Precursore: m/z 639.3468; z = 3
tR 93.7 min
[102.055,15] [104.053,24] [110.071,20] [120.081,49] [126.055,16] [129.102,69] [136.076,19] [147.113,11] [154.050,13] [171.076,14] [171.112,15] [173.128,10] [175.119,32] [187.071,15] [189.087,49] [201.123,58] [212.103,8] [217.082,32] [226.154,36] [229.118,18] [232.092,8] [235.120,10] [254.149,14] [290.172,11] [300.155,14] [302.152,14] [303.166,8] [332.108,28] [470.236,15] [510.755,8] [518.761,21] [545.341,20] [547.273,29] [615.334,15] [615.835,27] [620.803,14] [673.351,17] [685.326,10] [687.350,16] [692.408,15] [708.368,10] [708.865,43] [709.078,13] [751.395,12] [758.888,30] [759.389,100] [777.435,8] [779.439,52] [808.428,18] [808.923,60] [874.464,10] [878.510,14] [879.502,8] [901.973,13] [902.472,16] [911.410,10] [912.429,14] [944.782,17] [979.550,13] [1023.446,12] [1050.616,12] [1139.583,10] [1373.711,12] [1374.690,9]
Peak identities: y1+ +R (175.119) | y5+ (545.341) | y6+ +F (692.408) | y7+ +S (779.439) | y8+ +V (878.510) | y9+ +T (979.550) | y10+ +C(+57.02) (1139.583) | y12+ +PH (1373.711) | y12++ (687.350) | y13++ +K (751.395) | y16++ +GML (901.973) | b2+ +LG (171.112) | b3+ +M (302.152) | b7+ (777.435) | b9-H2O++ (510.755) | imm M (104.053) | imm H (110.071) | imm F (120.081) | y8+ M+1 (879.502) | y16++ M+1 (902.472)
Sequence: LGMLKPHC(+57.02)TVSFGLLSR, 99%
PTMs: carbamidomethylation on C8
Calculated monoisotopic mass: 1915.0172 Da
Precursor error: +0.7 ppm
Bond coverage: 12 of 16
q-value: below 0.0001
Neutral mass: 1915.019 Da

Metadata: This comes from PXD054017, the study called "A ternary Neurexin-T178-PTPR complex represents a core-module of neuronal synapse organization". Organisms in this study: Mus musculus and Rattus norvegicus. Conditions of this sample: material: brain membrane fraction; treatment: none (input membranes); method: Q Exactive HF-X, HCD top25. The proteins were cleaved with trypsin. Fragmentation was carried out by HCD.